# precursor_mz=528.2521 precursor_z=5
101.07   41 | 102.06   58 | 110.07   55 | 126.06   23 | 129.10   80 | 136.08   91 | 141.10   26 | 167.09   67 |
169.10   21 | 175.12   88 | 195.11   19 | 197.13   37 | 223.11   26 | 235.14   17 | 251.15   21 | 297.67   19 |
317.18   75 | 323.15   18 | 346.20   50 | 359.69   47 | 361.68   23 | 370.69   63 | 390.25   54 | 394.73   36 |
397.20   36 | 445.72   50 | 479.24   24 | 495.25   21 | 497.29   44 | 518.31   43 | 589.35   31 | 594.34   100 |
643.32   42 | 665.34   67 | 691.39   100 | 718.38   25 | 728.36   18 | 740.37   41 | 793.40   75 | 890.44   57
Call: (+57.02)-HQGVMVGMGQKDC(+57.02)YVGDEAQSKR [less likely, 35%] or H(+57.02)QGVMVGMGQKDC(+57.02)YVGDEAQSKR [less likely, 5%]
Measured neutral mass: 2636.224 Da
Interpreted peaks under the best match: imm. Q (101.07), imm. E (102.06), imm. H (110.07), imm. Y (136.08), a1 (167.09), y1 (175.12), y4-NH3(2+) (251.15), b2 (323.15), y3 (390.25), y8(2+) (445.72), b4 (479.24), y9(2+) (495.25), y4 (518.31), y5 (589.35), y8 (890.44)

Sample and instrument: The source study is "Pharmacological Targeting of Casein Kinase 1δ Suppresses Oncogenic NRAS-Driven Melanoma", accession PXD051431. The sample under study is from Homo sapiens. Recorded for this sample: strain: SK-MEL-103; material: cells; treatment: bait: FLAG-S-NRAS Q61R; extract: tandem affinity purification (anti-FLAG then S-protein). For digestion, trypsin was used. Which instrument and fragmentation? Q Exactive and HCD.